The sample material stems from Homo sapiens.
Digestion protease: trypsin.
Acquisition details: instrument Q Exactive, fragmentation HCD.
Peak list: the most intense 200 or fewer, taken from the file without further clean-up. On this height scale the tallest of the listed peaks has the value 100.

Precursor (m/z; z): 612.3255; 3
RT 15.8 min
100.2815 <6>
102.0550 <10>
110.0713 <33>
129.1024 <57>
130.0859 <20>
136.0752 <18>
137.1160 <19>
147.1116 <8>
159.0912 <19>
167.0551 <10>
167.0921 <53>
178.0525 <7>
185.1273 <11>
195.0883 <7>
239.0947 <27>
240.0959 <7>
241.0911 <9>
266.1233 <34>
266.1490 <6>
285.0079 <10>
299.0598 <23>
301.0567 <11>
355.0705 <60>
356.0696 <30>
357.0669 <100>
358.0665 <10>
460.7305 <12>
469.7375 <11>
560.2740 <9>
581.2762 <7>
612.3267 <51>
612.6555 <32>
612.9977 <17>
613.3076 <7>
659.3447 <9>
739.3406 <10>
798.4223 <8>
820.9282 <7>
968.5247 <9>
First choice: H[Carbamidomethyl]AVSEGTKAVTKYTSAK, toss-up, 50%; else [Carbamidomethyl]-HAVSEGTKAVTKYTSAK, toss-up, 40%
Too few site-determining ions to place the modification firmly.
Fragment matches for the leading candidate:
m/z 129.1024: y1-H2O
m/z 167.0921: a1
m/z 612.3267: precursor+++
m/z 266.1233: b2
m/z 110.0713: imm(H)
m/z 612.6555: precursor+++ isotope
m/z 130.0859: y1-NH3
m/z 136.0752: imm(Y)
m/z 460.7305: b9-H2O++
m/z 469.7375: b9++
m/z 102.0550: imm(E)
m/z 739.3406: b7
m/z 968.5247: y9
m/z 798.4223: y7
m/z 147.1116: y1
m/z 820.9282: y16++
m/z 581.2762: b5